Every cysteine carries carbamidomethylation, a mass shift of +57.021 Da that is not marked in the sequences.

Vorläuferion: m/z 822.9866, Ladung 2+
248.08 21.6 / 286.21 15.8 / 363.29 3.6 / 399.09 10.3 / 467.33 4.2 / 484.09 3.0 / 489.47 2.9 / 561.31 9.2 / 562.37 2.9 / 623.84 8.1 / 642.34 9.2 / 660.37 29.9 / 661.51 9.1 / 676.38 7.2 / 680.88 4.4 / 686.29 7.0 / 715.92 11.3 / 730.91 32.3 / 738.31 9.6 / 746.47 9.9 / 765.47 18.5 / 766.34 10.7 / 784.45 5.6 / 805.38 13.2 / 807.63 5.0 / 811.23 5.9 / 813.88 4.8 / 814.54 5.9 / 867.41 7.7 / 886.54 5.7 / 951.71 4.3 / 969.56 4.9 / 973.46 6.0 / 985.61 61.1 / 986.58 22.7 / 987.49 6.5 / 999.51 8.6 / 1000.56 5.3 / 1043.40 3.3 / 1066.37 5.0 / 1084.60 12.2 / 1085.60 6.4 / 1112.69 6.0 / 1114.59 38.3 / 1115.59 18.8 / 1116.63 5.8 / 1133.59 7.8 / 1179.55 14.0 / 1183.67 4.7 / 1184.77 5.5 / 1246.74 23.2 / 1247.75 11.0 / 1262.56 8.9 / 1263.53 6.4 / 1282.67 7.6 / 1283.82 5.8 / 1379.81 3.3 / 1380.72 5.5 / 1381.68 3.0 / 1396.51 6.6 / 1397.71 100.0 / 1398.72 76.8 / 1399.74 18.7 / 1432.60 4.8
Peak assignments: 248.08 is y2 +PK(+4.03) | 363.29 is y3 +D | 561.31 is y5 +VV | 676.38 is y6 +D | 985.61 is y9 +PLV | 1114.59 is y10 +E | 1246.74 is y11 +K(+4.03) | 623.84 is y11(2+) | 715.92 is y13(2+) +AI | 765.47 is y14(2+) +V | 286.21 is b3 +DVA | 399.09 is b4 +I | 660.37 is b6 +K(+4.03)E | 969.56 is b9 +PLV | 1084.60 is b10 +D | 1183.67 is b11 +V | 1282.67 is b12 +V | 1397.71 is b13 +D | 642.34 is b6-H2O | 951.71 is b9-H2O | 1379.81 is b13-H2O | 1380.72 is b13-NH3 | 813.88 is prec-H2O(2+) | 562.37 is y5 13C | 661.51 is b6 13C | 986.58 is y9 13C | 1085.60 is b10 13C | 1115.59 is y10 13C | 1247.75 is y11 13C | 1283.82 is b12 13C | 1381.68 is b13-NH3 13C | 1398.72 is b13 13C
Candidates:
1. DVAIK(+4.03)EPLVDVVDPK(+4.03), probability 99%
PTMs: a SILAC label on K5 and a SILAC label on K15 | Molecular formula: C74H117[2H]8N17O24 | Calculated monoisotopic mass: 1643.9586 Da | Precursor error: +0.1 ppm | From protein: Protein arginine N-methyltransferase 1 (PRMT1, Q99873) | Location: 229-243 | Protein's organism: Homo sapiens

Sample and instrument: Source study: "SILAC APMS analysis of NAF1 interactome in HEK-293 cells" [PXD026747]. The material is from Homo sapiens. SILAC (light/medium/heavy) GFP-Trap IP, SDS-PAGE, ten gel slices, in-gel trypsin digestion, nanoLC on LTQ Orbitrap Elite, CID in ion trap. Recorded for this sample: strain: Flp-In T-REx 293; material: cells; time: 3 h induction. Protease: trypsin. The instrument was LTQ Orbitrap Elite. Fragment tolerance: 0.5 m/z.